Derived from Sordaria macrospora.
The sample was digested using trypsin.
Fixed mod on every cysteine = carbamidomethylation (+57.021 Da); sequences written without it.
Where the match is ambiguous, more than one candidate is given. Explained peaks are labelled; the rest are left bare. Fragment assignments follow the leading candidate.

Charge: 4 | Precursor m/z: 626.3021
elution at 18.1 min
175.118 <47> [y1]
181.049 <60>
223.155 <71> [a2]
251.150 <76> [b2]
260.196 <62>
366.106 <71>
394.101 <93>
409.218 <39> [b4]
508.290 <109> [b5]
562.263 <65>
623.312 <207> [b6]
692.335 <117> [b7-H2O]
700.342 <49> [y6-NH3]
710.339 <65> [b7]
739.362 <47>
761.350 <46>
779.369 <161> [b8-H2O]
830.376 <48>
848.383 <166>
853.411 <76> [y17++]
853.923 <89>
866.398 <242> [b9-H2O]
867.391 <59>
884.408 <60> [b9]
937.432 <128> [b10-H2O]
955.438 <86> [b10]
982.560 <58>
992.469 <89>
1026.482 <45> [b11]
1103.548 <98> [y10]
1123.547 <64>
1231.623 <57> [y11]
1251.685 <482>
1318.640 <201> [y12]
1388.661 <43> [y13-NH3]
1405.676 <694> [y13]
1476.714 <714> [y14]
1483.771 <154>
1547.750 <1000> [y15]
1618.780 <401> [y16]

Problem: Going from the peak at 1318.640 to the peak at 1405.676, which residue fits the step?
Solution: The gap is 87.036, which matches serine (S), residue mass 87.032.

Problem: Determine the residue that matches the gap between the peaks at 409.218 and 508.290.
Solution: Subtraction gives 99.072, which matches the residue mass of valine (V) (99.068).

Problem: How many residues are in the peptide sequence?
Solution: Peptide length = 25 residues.

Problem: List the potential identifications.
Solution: HIGTVDSSSAAASSQAESVSNQGRR (very high, 99%)

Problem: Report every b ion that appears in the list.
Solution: b2, b4, b5, b6, b7, b9, b10 and b11.

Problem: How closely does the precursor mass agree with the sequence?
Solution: Calculated m/z 626.3036 implies an error of -2.5 ppm.

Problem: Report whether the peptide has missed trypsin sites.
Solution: Total missed: 1 (after R24).